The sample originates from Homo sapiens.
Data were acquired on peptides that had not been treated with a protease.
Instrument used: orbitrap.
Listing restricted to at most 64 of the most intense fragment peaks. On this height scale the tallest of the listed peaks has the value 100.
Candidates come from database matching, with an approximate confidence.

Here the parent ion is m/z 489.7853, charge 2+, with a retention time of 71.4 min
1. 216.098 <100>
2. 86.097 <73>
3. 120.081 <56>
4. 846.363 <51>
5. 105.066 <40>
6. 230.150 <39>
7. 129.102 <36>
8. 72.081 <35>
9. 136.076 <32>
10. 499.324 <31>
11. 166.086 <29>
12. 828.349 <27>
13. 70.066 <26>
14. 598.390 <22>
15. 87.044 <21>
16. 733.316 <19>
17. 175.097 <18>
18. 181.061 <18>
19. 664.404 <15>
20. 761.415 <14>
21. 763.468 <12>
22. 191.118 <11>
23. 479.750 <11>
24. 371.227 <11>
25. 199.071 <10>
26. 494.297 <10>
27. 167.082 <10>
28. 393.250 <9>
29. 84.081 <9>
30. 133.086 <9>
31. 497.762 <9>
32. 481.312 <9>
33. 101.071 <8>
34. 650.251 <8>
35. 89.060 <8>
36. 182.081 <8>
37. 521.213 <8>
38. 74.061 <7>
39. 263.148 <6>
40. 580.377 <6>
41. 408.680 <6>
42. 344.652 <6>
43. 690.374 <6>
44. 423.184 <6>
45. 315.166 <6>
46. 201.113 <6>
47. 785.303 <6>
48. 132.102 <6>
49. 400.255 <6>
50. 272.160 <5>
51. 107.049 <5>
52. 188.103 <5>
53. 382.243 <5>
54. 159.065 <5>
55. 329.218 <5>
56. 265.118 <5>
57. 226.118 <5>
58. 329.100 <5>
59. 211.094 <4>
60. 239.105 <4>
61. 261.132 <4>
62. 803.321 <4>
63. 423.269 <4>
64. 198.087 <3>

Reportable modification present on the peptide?
No reportable modification.

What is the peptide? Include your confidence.
* SQVGITKVF (confident)

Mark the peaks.
166.086 y1+
393.250 y3+
494.297 y4+
664.404 y6+
763.468 y7+
382.243 y7++
216.098 b2+
315.166 b3+
198.087 b2-H2O+
199.071 b2-NH3+
188.103 a2+
272.160 internal GIT
329.218 internal TKV
371.227 internal VGIT
400.255 internal GITK
72.081 imm. V
74.061 imm. T
84.081 imm. K-NH3
86.097 imm. L/I
101.071 imm. Q
120.081 imm. F